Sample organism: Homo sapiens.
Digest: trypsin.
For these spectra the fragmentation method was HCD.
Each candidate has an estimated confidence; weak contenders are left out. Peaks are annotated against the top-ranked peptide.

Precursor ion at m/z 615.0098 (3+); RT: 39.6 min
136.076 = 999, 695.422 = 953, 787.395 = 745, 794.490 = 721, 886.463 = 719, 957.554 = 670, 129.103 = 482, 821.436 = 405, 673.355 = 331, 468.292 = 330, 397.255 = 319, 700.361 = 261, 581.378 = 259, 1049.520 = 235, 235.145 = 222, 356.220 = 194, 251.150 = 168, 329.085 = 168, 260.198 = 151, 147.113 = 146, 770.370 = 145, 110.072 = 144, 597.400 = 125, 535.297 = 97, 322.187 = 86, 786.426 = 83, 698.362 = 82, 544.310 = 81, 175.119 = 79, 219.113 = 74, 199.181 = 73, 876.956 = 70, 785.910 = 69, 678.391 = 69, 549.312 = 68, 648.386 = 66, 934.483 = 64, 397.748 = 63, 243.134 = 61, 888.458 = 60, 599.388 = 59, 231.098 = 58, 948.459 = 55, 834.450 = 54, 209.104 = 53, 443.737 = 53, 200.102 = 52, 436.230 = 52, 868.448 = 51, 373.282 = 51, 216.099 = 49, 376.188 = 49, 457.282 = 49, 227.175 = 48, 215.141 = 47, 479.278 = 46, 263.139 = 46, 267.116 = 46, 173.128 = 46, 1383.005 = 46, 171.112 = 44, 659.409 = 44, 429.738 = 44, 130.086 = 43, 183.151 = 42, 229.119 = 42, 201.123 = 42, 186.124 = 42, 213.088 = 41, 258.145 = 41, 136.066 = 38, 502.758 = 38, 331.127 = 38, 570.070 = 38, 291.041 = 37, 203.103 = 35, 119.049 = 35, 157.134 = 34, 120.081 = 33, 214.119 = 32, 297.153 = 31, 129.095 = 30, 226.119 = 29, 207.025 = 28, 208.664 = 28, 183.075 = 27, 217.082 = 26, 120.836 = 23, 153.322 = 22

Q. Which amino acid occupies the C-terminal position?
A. Lysine (K).

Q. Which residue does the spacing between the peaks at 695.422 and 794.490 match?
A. The peaks are 99.068 apart, matching valine (V) with residue mass 99.068.

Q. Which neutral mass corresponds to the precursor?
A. By the relation M = (m/z − 1.00728) × 3, M is 1842.008 Da.

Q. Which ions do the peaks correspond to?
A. {"147.113": "y1", "260.198": "y2", "397.255": "y3", "468.292": "y4", "581.378": "y5", "695.422": "y6", "794.490": "y7", "397.748": "y7(2+)", "957.554": "y8", "479.278": "y8(2+)", "457.282": "b5", "544.310": "b6", "673.355": "b7", "787.395": "b8", "886.463": "b9", "443.737": "b9(2+)", "1049.520": "b10", "129.103": "y1-H2O", "130.086": "y1-NH3", "678.391": "y6-NH3", "770.370": "b8-NH3", "868.448": "b9-H2O", "186.124": "internal NV-CO", "209.104": "internal AH", "214.119": "internal NV", "217.082": "internal SE", "235.145": "internal VY-CO", "251.150": "internal HL", "258.145": "internal VGT", "263.139": "internal VY", "322.187": "internal IAH", "331.127": "internal SEN", "436.230": "internal NIAH", "110.072": "imm. H", "136.076": "imm. Y"}

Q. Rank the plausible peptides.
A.
#1 KVGTASENVYVNIAHLK | 99%

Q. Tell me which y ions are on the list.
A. y1, y2, y3, y4, y5, y6, y7 and y8.

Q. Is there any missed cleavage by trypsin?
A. The enzyme failed to cut after K1, giving a count of 1.

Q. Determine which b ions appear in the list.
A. b5, b6, b7, b8, b9 and b10.

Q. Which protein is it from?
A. Dipeptidyl peptidase 1 (CTSC, P53634), residues 141 to 157.